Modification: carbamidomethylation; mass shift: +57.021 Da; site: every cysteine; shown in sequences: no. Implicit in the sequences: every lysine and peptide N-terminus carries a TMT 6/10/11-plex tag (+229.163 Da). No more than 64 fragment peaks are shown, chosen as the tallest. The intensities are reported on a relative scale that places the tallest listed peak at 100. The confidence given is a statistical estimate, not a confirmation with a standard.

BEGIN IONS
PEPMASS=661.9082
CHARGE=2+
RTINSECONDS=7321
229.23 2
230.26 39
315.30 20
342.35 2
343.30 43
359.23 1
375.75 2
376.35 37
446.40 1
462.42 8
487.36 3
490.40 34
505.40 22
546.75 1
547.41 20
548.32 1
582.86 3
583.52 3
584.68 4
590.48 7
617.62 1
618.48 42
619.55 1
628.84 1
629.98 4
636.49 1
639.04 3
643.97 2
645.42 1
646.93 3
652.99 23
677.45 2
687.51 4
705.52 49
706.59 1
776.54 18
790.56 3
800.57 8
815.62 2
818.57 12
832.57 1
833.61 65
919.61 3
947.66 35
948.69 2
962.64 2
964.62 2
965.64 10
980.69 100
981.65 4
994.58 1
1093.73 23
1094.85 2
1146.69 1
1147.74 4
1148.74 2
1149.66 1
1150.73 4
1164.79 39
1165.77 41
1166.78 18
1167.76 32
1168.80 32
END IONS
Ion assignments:
* 376.35 = y1 +K
* 505.40 = y2 +E
* 705.52 = y4 +SL
* 776.54 = y5 +A
* 833.61 = y6 +G
* 980.69 = y7 +F
* 343.30 = b1 +L
* 490.40 = b2 +F
* 547.41 = b3 +G
* 818.57 = b6 +ASL
* 947.66 = b7 +E
* 487.36 = y2-H2O
* 962.64 = y7-H2O
* 800.57 = b6-H2O
* 315.30 = a1
* 462.42 = a2
* 590.48 = a4
* 677.45 = a5
* 790.56 = a6
* 919.61 = a7
* 618.48 = y3 or b4
* 652.99 = precursor-H2O^2
* 548.32 = b3 iso1
* 706.59 = y4 iso1
* 948.69 = b7 iso1
* 981.65 = y7 iso1
First choice: LFGASLEK
Assignment confidence: 0.99
Precursor mass error: +0.5 ppm
Intensity explained: 66%
Bonds covered: 6 of 7
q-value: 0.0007
Protein match: Thioredoxin reductase 3 (TXNRD3, Q86VQ6)
Neutral mass: 1321.802 Da

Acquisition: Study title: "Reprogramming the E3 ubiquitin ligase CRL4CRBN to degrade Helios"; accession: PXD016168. Species of origin: Homo sapiens. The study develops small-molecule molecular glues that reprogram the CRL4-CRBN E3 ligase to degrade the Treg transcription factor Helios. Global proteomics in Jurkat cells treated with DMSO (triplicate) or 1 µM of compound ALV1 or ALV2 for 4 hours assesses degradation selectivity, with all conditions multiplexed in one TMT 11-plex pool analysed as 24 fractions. The proteins had been digested by trypsin. Spectra from Orbitrap Fusion Lumos, fragmentation method CID. Fragment masses are of low resolution, good to about 0.5 m/z.